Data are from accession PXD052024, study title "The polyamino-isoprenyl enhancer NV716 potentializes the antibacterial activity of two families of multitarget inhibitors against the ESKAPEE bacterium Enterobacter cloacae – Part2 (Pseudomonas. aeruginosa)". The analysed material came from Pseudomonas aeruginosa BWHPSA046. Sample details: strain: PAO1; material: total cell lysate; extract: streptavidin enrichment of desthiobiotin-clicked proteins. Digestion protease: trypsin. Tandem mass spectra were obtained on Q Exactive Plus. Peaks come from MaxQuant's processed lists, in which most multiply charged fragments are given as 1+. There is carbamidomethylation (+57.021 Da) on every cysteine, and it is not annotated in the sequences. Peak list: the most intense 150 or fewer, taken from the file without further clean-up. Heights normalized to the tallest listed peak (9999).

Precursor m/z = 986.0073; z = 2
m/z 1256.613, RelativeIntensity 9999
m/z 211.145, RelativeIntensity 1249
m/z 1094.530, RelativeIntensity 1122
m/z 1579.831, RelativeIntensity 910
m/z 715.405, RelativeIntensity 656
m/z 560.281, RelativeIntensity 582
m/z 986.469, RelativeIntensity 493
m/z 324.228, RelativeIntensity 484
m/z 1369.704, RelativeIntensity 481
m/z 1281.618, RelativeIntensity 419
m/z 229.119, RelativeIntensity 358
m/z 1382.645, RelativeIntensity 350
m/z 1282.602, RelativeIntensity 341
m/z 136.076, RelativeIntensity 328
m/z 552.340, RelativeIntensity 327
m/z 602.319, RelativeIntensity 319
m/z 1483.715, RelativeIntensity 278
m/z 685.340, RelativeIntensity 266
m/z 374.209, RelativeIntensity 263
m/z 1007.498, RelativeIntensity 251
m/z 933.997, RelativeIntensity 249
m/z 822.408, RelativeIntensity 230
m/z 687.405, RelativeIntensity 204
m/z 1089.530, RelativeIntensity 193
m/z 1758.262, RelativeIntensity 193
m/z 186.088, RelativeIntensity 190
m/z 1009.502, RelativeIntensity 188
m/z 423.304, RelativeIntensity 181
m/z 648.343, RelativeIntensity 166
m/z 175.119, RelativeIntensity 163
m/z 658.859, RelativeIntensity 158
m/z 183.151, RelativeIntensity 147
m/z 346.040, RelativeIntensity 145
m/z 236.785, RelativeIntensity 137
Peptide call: VEYPLLPASTETTPRPAE
Match probability: 60%
Measured neutral mass: 1970.000 Da
Ions assigned: 1256.61: y12, 211.15: int PL, 1579.83: y15, 715.41: b6, 324.23: int PLL, 1369.70: y13, 229.12: b2, 136.08: immonium Y, 602.32: b5, 374.21: int YPL, 687.41: a6, 183.15: int PL-CO